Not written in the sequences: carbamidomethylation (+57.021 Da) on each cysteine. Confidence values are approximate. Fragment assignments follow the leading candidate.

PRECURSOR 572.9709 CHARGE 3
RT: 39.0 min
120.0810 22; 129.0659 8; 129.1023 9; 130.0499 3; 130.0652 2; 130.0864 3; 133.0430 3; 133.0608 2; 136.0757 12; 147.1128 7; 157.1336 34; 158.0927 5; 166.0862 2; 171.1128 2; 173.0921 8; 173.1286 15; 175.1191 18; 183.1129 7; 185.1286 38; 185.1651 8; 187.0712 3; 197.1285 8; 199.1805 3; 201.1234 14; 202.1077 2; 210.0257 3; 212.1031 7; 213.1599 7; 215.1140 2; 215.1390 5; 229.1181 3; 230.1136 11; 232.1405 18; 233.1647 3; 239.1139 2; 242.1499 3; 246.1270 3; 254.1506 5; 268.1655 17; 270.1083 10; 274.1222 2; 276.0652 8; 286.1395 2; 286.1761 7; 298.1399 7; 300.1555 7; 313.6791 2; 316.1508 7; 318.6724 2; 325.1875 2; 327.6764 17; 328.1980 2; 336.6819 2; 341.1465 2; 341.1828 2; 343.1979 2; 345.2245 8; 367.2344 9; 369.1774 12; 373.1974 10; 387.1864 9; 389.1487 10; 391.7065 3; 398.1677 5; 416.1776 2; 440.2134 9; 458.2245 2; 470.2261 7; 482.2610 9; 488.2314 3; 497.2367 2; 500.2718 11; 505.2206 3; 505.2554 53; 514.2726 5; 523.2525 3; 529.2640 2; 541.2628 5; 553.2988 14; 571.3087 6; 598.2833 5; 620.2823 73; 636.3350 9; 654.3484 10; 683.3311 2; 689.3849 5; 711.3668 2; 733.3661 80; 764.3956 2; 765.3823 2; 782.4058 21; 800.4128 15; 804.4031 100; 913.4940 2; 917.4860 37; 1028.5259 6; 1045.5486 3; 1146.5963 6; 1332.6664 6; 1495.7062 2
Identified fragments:
133.0430: imm C(cam)
157.1336: a2+
158.0927: y1-NH3+
171.1128: int. IG
173.0921: int. AT
173.1286: int. TV-CO
175.1191: y1+
183.1129: int. TV-H2O
185.1286: b2+
187.0712: int. DA
201.1234: int. TV
212.1031: int. TQ-H2O
215.1140: y2-NH3+
229.1181: int. LD
230.1136: int. TQ
232.1405: y2+
242.1499: int. QI
246.1270: int. CI-CO
268.1655: b3-H2O+
274.1222: int. CI
276.0652: int. DC
286.1395: int. VDA
286.1761: b3+
298.1399: int. TVD-H2O
300.1555: int. ALD
316.1508: int. TVD
325.1875: int. TQI-H2O
328.1980: y3-NH3+
343.1979: int. TQI
345.2245: y3+
367.2344: b4-H2O+
387.1864: int. ATVD
389.1487: int. LDC
416.1776: int. DATQ
482.2610: b5-H2O+
488.2314: y4-NH3+
500.2718: b5+
505.2554: y4+
514.2726: y9-H2O++
553.2988: b6-H2O+
571.3087: b6+
620.2823: y5+
654.3484: b7-H2O+
733.3661: y6+
782.4058: b8-H2O+
800.4128: b8+
804.4031: y7+
913.4940: b9+
917.4860: y8+
1028.5259: y9-NH3+
1045.5486: y9+
1146.5963: y10+
1332.6664: y12+
Candidate peptides: {"IATVDATQIALDCIGR": 0.99}
Elemental formula: C72H125N21O25S | Theoretical neutral mass: 1715.8876 Da | Share of listed intensity explained: 75% | Source protein: Pyruvate/ketoisovalerate oxidoreductases common subunit gamma (COPRO5265_1199, B5Y9R0) | Order taken from the database: I1-A2

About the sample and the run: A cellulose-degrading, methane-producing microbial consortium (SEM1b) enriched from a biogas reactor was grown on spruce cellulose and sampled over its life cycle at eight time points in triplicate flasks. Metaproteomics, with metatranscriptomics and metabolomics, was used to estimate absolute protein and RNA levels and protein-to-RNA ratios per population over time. Recorded for this sample: organism: SEM1b microbial consortium (Ruminiclostridium thermocellum, Coprothermobacter proteolyticus, Methanothermobacter thermautotrophicus and others); material: cells from culture; medium: spruce cellulose medium; time: 13 h. Cleaved with trypsin. Fragmentation: HCD; instrument: Q Exactive.